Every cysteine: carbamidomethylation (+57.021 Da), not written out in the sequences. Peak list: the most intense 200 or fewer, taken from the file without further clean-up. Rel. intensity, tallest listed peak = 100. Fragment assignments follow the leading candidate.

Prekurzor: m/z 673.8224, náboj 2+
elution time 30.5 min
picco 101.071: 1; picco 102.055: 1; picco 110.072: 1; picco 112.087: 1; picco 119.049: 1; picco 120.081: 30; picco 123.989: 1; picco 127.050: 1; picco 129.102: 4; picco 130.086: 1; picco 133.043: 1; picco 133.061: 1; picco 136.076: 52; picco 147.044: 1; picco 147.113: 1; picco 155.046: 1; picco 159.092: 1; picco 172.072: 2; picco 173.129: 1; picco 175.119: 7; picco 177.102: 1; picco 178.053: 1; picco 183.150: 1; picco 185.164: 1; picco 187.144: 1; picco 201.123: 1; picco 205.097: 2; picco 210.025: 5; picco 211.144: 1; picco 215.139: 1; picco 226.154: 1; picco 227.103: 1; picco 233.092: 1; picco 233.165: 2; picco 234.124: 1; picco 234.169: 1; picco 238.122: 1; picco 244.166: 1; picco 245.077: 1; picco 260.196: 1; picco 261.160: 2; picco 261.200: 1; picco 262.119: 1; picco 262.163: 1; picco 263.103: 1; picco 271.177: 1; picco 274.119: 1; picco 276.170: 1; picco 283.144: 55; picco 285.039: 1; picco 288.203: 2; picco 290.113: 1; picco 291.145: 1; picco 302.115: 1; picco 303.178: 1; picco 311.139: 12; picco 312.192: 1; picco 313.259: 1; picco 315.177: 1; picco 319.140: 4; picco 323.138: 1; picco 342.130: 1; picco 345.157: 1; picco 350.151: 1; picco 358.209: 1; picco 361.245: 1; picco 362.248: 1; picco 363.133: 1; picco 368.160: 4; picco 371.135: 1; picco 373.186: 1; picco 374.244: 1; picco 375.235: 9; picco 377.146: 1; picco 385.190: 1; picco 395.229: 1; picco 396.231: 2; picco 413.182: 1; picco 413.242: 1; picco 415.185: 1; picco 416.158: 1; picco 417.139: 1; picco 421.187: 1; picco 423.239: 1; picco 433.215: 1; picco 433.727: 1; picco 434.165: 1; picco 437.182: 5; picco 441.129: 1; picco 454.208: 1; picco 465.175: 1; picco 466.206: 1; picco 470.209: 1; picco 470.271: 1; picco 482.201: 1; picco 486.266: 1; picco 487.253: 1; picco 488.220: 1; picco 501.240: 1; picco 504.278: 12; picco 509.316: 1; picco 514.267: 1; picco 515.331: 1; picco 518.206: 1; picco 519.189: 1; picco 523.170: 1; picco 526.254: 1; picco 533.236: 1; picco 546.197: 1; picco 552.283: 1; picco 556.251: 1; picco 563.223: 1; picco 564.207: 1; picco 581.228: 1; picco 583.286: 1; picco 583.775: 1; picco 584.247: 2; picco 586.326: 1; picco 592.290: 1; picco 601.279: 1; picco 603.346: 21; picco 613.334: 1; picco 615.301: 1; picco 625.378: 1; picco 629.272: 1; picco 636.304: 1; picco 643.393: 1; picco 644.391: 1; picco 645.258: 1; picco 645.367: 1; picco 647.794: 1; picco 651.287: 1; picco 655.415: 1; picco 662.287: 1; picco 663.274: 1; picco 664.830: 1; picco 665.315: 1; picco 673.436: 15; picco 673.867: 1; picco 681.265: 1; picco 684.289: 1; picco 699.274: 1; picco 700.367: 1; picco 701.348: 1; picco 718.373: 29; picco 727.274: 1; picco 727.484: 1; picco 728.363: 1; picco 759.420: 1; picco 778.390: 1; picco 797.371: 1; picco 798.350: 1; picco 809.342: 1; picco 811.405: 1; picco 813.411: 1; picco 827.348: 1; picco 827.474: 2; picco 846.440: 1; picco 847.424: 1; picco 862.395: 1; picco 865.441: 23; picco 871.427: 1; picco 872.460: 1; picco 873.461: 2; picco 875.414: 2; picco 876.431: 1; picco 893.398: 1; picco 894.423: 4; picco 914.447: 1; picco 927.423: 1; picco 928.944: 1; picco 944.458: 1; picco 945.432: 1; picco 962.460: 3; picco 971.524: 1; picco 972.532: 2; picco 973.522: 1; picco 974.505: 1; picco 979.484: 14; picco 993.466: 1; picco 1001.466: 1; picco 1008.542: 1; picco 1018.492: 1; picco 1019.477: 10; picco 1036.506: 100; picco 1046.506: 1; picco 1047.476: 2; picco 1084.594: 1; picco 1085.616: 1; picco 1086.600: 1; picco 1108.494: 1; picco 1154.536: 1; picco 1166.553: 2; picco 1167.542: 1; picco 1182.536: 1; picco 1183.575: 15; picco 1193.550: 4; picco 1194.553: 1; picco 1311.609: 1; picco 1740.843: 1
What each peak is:
175.119,y1 +R
288.203,y2 +L
375.235,y3 +S
504.278,y4 +E
603.346,y5 +V
718.373,y6 +D
865.441,y7 +F
979.484,y8 +N
1036.506,y9 +G
1183.575,y10 +F
592.290,y10++
311.139,b2 +YF
368.160,b3 +G
482.201,b4 +N
629.272,b5 +F
271.177,y2-NH3
358.209,y3-NH3
486.266,y4-H2O
487.253,y4-NH3
700.367,y6-H2O
701.348,y6-NH3
847.424,y7-H2O
962.460,y8-NH3
1018.492,y9-H2O
1019.477,y9-NH3
1166.553,y10-NH3
583.286,y10-H2O++
583.775,y10-NH3++
350.151,b3-H2O
465.175,b4-NH3
727.274,b6-NH3
283.144,a2
454.208,a4
601.279,a5
665.315,parent-NH3++
172.072,GN internal
173.129,SL-CO internal
177.102,FG-CO internal
201.123,SL internal
205.097,FG internal
234.124,NF-CO internal
262.119,NF internal
263.103,FD internal
319.140,FGN internal
377.146,NFD internal
434.165,GNFD internal
466.206,FGNF internal
102.055,imm(E)
112.087,imm(R-NH3)
120.081,imm(F)
136.076,imm(Y)
Likeliest peptide: YFGNFDVESLR 99%
Modifications: none | Chemical formula: C62H87N15O19 | Calculated mass: 1345.6303 Da | Explained intensity: 78% | Bond coverage: 10 of 10 | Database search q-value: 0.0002 | Observed mass: 1345.630 Da | Order not shown by the fragments: none

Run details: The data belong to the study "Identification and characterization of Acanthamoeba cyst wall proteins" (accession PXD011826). The biological source of the sample is Acanthamoeba castellanii str. Neff. Cysts bead-beaten, cyst walls purified on Percoll gradient and membrane filtration, reduced, alkylated, trypsin or chymotrypsin digestion; C18 nanoUPLC, 2-40% ACN gradient 40 or 90 min, Q Exactive or Q Exactive HF, data-dependent. Conditions of this sample: strain: Neff; material: purified mature cyst walls. The enzyme used for digestion was trypsin.